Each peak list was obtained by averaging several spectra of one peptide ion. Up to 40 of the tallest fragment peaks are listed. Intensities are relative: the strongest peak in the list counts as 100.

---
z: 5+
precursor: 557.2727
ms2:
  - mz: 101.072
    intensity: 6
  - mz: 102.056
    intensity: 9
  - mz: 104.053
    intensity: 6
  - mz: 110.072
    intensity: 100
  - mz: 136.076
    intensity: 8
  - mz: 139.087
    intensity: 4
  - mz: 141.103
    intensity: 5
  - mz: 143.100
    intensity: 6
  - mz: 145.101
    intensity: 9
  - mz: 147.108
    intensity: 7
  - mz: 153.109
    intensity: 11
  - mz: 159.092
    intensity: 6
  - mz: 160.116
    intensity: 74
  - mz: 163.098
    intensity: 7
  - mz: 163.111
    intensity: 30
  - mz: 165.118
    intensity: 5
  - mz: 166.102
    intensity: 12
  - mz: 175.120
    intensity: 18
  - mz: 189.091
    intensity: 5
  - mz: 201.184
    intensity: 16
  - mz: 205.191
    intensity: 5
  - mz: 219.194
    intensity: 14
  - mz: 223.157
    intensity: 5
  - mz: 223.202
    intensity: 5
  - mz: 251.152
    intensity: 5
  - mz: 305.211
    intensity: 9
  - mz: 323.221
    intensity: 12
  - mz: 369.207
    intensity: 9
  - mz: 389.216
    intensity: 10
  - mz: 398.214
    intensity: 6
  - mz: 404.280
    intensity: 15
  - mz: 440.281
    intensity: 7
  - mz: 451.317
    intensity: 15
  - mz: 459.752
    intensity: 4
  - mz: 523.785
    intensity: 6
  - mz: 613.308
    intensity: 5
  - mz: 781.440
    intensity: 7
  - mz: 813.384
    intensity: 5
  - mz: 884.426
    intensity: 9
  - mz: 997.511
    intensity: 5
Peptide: [iTRAQ8plex]-VFTEHQPDC[Carbamidomethyl]VMHLAAESHVDR
Match probability: 99%
Other possibilities: none
Modified residues: an iTRAQ 8-plex tag on the N-terminus and carbamidomethylation on C9 | Formula: C112[13C]7H184N35[15N]O37S2 | Calculated monoisotopic mass: 2781.3270 Da | Cleavages seen: 10 of 20 | Source protein: dTDP-glucose 4,6-dehydratase 2 (rffG, P27830) | Location: 69-89 | Species: Escherichia coli | Order taken from the database: F2-E4, P7-H12, A15-E16, S17-H18, V19-D20
Fragment assignments:
  101.072 imm(Q)
  102.056 imm(E)
  104.053 imm(M)
  110.072 imm(H)
  175.120 y1
  305.211 cleaved tag
  389.216 y3
  404.280 b1
  459.752 b5++
  523.785 b6++
  613.308 y5
  781.440 b4
  813.384 y7
  884.426 y8
  997.511 y9

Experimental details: Sample source (organism): Escherichia coli. Which fragmentation method? HCD.